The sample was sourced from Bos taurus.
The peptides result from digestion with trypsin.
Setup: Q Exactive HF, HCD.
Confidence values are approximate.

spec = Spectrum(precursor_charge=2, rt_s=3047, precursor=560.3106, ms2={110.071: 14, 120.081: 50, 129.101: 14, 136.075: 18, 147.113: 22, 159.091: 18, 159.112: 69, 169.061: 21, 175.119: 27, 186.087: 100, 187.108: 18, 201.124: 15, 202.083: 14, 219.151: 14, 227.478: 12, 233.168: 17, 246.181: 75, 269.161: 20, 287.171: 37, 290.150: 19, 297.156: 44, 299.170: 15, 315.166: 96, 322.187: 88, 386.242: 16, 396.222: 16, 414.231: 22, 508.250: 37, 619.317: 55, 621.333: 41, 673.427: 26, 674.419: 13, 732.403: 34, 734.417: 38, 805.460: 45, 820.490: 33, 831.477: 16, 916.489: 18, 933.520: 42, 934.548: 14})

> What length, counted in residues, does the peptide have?
Number of residues: 10.

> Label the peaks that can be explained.
175.12 = y1 +R | 322.19 = y2 +F | 508.25 = y4 +AD | 621.33 = y5 +I | 734.42 = y6 +L | 805.46 = y7 +A | 933.52 = y8 +Q | 187.11 = b2 +SV | 315.17 = b3 +Q | 916.49 = y8-NH3 | 297.16 = b3-H2O | 159.11 = a2 | 287.17 = a3 | 299.17 = internal VQA | 120.08 = imm F

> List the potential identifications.
SVQALIADFR
Estimated confidence: confident
Probably co-isolated: AAFVLPEFAR (2+), giving 290.15 = b3 | 619.32 = y5 | 732.40 = y6 | 831.48 = y7